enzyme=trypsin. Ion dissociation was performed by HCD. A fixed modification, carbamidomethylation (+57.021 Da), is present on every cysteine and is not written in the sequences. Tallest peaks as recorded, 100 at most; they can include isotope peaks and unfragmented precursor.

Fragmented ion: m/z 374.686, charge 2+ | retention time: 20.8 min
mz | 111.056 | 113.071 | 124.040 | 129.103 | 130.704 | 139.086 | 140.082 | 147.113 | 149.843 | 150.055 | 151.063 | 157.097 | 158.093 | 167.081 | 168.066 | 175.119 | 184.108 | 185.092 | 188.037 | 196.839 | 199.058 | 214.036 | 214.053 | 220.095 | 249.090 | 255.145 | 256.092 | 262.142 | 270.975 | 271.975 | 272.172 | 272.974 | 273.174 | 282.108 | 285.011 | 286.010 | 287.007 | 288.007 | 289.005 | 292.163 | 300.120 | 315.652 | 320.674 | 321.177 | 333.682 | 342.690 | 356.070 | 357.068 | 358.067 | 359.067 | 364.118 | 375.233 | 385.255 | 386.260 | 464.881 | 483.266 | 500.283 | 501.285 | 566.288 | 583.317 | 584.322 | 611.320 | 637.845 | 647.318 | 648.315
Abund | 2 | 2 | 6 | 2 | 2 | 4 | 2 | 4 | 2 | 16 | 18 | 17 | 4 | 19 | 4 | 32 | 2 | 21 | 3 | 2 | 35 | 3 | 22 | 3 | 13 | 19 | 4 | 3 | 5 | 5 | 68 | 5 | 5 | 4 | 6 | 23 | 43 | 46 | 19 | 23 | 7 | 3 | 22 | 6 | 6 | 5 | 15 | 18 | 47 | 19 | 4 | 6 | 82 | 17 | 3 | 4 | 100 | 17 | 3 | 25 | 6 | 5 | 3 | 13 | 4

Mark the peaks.
175.119 y1, 272.172 y2, 385.255 y3, 500.283 y4, 647.318 y5, 249.090 b2, 364.118 b3, 158.093 y1-NH3, 255.145 y2-NH3, 583.317 y5-CH4SO, 315.652 y5-NH3++, 185.092 b2-CH4SO, 300.120 b3-CH4SO, 342.690 parent-CH4SO++, 273.174 y2 iso1, 386.260 y3 iso1, 501.285 y4 iso1, 584.322 y5-CH4SO iso1, 648.315 y5 iso1

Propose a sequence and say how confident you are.
TM(ox)DIPR
Assignment confidence: 0.99

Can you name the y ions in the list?
y1, y2, y3, y4 and y5.

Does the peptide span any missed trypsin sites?
None were missed.

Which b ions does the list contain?
b2 and b3.